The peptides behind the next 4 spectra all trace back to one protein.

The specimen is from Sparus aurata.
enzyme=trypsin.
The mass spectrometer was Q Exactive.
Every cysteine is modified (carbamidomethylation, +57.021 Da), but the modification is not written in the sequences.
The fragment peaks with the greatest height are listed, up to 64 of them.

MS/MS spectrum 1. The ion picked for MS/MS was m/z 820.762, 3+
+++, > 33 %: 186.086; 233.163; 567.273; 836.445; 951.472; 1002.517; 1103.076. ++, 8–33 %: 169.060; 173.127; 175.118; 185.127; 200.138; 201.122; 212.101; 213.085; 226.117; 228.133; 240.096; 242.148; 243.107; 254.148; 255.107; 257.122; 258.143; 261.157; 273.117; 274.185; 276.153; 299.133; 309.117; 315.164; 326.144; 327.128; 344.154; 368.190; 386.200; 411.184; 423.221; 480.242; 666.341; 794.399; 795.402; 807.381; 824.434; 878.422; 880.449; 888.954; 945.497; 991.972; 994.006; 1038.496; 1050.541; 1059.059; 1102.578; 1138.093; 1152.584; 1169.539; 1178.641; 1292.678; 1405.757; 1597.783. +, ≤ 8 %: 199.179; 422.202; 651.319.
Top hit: ANASLNLENQINKVDGLVSGFEK
Est. probability: 99%
Assigned peaks: 186.086 = b2 | 951.472 = y9 | 567.273 = y5 | 836.445 = y8 | 1002.517 = y18++ | 1103.076 = y20++ M+1 | 257.122 = b3 | 1050.541 = y10 | 169.060 = b2-NH3 | 1292.678 = y12 | 666.341 = y6 | 888.954 = y16++ | 1102.578 = y20++ | 945.497 = y17++ | 228.133 = internal LN | 1059.059 = y19++ | 480.242 = y4 | 326.144 = b4-H2O | 258.143 = y2-H2O | 273.117 = internal NAS | 1138.093 = y21++ | 824.434 = y15++ | 386.200 = internal NASL | 327.128 = b4-NH3 | 994.006 = y18-NH3++ | 276.153 = y2 | 201.122 = internal SL | 173.127 = internal SL-CO | 255.107 = internal NAS-H2O | 1178.641 = y11 | 1405.757 = y13 | 344.154 = b4 | 200.138 = internal LN-CO | 242.148 = internal QI | 315.164 = internal SLN | 423.221 = y3 | 240.096 = b3-NH3 | 795.402 = b8-H2O | 880.449 = y16-NH3++ | 243.107 = internal NQ

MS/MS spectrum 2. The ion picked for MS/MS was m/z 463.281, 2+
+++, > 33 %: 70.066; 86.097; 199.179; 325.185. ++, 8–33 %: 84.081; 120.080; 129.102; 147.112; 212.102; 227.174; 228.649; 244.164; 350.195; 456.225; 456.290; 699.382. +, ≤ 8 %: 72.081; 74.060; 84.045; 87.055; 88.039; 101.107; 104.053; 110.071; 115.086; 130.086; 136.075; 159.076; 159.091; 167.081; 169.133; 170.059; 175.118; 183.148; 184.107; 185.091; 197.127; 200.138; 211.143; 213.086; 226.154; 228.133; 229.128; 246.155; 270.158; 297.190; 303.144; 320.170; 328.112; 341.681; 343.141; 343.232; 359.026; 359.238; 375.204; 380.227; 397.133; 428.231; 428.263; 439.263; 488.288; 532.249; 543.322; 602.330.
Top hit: LIPNIMPK
Est. probability: 99%
Assigned peaks: 86.097 = immonium L/I | 199.179 = a2 | 70.066 = immonium P | 325.185 = internal IPN | 350.195 = y6++ | 244.164 = y2 | 699.382 = y6 | 212.102 = internal PN | 129.102 = y1-H2O | 84.081 = immonium K-NH3 | 456.225 = internal PNIM | 227.174 = b2 | 147.112 = y1 | 375.204 = y3 | 602.330 = y5 | 226.154 = y2-H2O | 341.681 = y6-NH3++ | 183.148 = internal IP-CO | 130.086 = y1-NH3 | 87.055 = immonium N | 488.288 = y4 | 200.138 = internal NI-CO | 228.133 = internal NI | 101.107 = immonium K | 211.143 = internal IP | 104.053 = immonium M | 184.107 = internal PN-CO

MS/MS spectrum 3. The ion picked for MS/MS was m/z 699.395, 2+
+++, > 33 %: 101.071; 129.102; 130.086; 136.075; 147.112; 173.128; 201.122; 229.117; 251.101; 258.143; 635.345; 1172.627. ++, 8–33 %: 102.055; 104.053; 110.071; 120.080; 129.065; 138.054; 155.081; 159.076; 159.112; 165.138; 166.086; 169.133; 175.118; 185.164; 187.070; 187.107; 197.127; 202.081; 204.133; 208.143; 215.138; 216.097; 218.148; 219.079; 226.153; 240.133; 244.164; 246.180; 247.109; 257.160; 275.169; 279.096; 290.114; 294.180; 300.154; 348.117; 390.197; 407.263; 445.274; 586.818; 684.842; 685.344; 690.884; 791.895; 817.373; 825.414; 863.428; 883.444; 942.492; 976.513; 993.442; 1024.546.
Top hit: KPPVLTMADAVQK
Est. probability: 99%
Assigned peaks: 129.102 = y1-H2O | 635.345 = y12++ | 147.112 = y1 | 258.143 = y2-NH3 | 130.086 = y1-NH3 | 1172.627 = y11 | 101.071 = immonium Q | 275.169 = y2 | 226.153 = b2 | 257.160 = y2-H2O | 445.274 = y4 | 976.513 = y9 | 1024.546 = b10 | 407.263 = internal PPVL | 863.428 = y8 | 104.053 = immonium M | 208.143 = b2-H2O | 294.180 = internal PPV | 690.884 = p-NH3++ | 586.818 = y11++

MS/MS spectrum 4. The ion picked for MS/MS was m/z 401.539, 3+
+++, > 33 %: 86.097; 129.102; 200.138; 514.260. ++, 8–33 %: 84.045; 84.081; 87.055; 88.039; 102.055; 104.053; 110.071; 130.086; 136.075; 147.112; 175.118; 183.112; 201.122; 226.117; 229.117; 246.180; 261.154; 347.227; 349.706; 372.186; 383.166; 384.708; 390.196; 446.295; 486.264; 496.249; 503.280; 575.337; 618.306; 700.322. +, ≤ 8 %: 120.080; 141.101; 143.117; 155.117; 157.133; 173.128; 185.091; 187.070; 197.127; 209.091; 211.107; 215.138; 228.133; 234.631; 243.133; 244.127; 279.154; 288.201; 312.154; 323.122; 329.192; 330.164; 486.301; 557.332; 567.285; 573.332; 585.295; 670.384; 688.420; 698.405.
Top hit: ERDLADLENK
Est. probability: 99%
Assigned peaks: 86.097 = immonium L/I | 129.102 = y1-H2O | 514.260 = b4 | 147.112 = y1 | 84.081 = immonium K-NH3 | 201.122 = internal DL-CO | 261.154 = y2 | 88.039 = immonium D | 618.306 = y5 | 372.186 = y3-H2O | 130.086 = y1-NH3 | 700.322 = b6 | 383.166 = b3-H2O | 102.055 = a1 | 84.045 = immonium E-H2O | 390.196 = y3 | 496.249 = b4-H2O | 503.280 = y4 | 229.117 = internal DL | 87.055 = immonium N | 486.264 = a4 | 585.295 = b5 | 244.127 = y2-NH3 | 215.138 = internal LE-CO | 243.133 = internal LE | 567.285 = b5-H2O | 187.070 = internal AD
Probable second peptide in the scan: NLEVTVK/2 at m/z 401.74, with 228.133 = b2 | 246.180 = y2 | 347.227 = y3 | 446.295 = y4 | 575.337 = y5 | 688.420 = y6

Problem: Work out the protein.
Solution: Envoplakin a (evpla, A0A671YGU6).